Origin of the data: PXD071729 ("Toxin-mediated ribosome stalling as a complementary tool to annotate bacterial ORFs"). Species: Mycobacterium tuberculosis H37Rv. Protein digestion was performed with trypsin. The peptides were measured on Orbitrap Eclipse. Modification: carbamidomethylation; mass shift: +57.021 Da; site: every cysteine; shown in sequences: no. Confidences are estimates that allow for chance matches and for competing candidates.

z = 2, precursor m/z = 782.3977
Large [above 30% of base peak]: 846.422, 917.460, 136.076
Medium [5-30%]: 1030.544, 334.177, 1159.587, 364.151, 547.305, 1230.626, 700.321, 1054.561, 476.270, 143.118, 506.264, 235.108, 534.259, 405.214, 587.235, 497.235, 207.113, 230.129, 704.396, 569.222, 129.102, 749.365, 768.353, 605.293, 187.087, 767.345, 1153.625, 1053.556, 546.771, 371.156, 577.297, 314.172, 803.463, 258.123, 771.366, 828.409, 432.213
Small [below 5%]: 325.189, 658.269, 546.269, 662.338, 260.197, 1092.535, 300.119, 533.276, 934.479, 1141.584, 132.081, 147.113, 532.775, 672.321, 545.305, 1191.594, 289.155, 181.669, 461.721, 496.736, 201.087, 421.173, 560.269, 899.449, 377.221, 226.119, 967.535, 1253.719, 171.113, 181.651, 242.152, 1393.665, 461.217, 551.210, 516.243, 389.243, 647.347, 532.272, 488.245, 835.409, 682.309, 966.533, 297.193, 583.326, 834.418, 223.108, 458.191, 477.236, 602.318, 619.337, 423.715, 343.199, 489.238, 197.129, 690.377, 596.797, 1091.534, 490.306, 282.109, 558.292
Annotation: 147.113 = y1 +K; 260.197 = y2 +L; 389.243 = y3 +E; 476.270 = y4 +S; 547.305 = y5 +A; 662.338 = y6 +D; 749.365 = y7 +S; 846.422 = y8 +P; 423.715 = y8++; 917.460 = y9 +A; 1030.544 = y10 +L; 1159.587 = y11 +E; 1230.626 = y12 +A; 171.113 = b2 +GI; 334.177 = b3 +Y; 405.214 = b4 +A; 534.259 = b5 +E; 647.347 = b6 +L; 129.102 = y1-H2O; 828.409 = y8-H2O; 899.449 = y9-H2O; 1141.584 = y11-H2O; 516.243 = b5-H2O; 143.118 = a2; 377.221 = a4; 506.264 = a5; 201.087 = int(AE); 207.113 = int(YA-CO); 235.108 = int(YA); 282.109 = int(PSD-H2O); 300.119 = int(PSD); 314.172 = int(AEL); 364.151 = int(YAE); 371.156 = int(APSD); 458.191 = int(PSDAS); 477.236 = int(IYAE); 587.235 = int(PSDASE); 136.076 = Imm-Y
What it could be:
  GIYAELAPSDASELK 99%
PTMs: none | Calculated monoisotopic mass: 1562.7828 Da | Bonds covered: 13 of 14 | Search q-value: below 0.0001 | From protein: Uncharacterized protein Rv2411c (Rv2411c, P9WLA9) | Taxon: Mycobacterium tuberculosis | Observed mass: 1562.781 Da | Order taken from the database: G1-I2
Probable second peptide in the scan: AWKDEHPGAVVVSYVNTTAAVK (3+), giving 258.123 = b2; 704.396 = y7; 767.345 = b6; 803.463 = y8; 966.533 = y9; 1053.556 = y10; 1091.534 = b10